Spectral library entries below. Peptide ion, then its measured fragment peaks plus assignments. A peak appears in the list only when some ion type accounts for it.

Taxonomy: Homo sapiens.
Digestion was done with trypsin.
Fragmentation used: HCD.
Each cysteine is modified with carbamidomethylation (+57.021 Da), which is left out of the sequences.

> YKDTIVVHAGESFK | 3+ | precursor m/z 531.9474
110.071 19 imm(H)
120.080 24 imm(F)
129.102 100 y1-H2O+
130.086 19 y1-NH3+
136.075 45 imm(Y)
147.112 25 y1+
185.164 3 internal IV-CO
187.143 8 internal TI-CO
189.086 4 internal DT-CO
209.103 4 internal HA
213.159 10 internal IV
215.138 6 internal TI
217.081 8 internal DT
237.133 4 internal VH
244.128 3 internal KD
275.138 5 b2-NH3+
292.164 7 b2+
294.180 8 y2+
312.154 23 internal DTI-H2O
330.165 12 internal DTI
345.176 4 internal KDT
381.212 7 y3+
388.188 16 y7++
395.166 4 internal HAGE
407.190 3 b3+
429.232 9 internal DTIV
437.723 5 y8++
487.257 4 y9++
567.275 15 y5+
621.325 3 b5+
638.312 27 y6+
651.834 4 y12++
720.391 4 b6+
757.359 4 y7-H2O+
775.370 29 y7+
874.438 20 y8+
973.506 13 y9+
Match probability: 0.99

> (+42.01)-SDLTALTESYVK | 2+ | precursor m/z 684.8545
129.103 6 y1-H2O+
130.087 14 y1-NH3+
136.077 4 imm(Y)
147.114 38 y1+
187.146 6 internal LT-CO
215.141 7 internal LT
217.084 12 a2+
227.068 70 b2-H2O+
245.079 44 b2+
246.183 5 y2+
340.152 53 b3-H2O+
358.162 18 b3+
409.247 13 y3+
441.202 68 b4-H2O+
459.214 13 b4+
496.282 13 y4+
512.239 66 b5-H2O+
530.252 14 b5+
553.811 5 y10-H2O++
562.819 4 y10++
607.315 7 y5-H2O+
625.324 44 y5+
675.844 6 parent-H2O++
708.362 4 y6-H2O+
709.349 4 y6-NH3+
726.372 85 y6+
839.455 99 y7+
910.494 100 y8+
1011.543 87 y9+
1124.634 28 y10+
Match probability: 0.99